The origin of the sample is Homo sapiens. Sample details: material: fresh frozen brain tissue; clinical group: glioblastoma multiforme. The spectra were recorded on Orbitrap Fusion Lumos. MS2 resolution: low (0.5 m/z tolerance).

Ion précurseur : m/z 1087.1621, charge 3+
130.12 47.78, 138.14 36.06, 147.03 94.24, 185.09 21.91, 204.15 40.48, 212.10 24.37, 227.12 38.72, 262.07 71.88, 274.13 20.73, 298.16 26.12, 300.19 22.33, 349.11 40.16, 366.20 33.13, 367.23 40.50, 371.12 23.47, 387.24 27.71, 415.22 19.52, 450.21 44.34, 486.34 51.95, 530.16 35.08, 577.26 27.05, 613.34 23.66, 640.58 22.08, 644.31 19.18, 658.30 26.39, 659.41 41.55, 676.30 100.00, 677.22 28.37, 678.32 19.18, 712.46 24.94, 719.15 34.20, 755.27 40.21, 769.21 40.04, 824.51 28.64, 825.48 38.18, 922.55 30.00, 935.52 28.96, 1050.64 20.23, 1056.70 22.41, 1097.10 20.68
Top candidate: unassigned
Precursor neutral mass: 3258.464 Da